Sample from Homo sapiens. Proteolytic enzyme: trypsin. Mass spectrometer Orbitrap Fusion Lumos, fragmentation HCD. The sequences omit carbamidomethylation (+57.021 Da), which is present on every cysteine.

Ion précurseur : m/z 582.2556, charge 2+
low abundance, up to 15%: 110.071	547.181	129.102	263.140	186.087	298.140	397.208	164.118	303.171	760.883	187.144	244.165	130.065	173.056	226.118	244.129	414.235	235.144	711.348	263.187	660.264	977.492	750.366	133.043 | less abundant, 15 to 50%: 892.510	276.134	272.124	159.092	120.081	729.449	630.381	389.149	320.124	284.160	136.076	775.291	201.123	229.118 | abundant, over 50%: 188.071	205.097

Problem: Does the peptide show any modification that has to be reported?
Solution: No, none to report.

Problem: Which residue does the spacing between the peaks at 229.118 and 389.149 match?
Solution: The step is 160.031; cysteine (C) with carbamidomethylation has residue mass 160.031 and matches it.

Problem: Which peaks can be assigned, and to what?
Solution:
* 205.097 = y1
* 276.134 = y2
* 229.118 = b2
* 389.149 = b3
* 660.264 = b6
* 775.291 = b7
* 201.123 = a2
* 272.124 = internal VGD
* 133.043 = immonium C(cam)
* 159.092 = immonium W

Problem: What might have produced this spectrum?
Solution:
1. VECVGDDIAW - confident

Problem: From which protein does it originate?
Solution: Phosphoenolpyruvate carboxykinase, cytosolic [GTP] (PCK1, P35558), residues 305 to 314; the same sequence is also encoded elsewhere (other genes: 1).

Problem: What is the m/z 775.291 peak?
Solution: m/z: 775.291 | Ion: b7 | Description: the first 7 residues (VECVGDD), charge 1+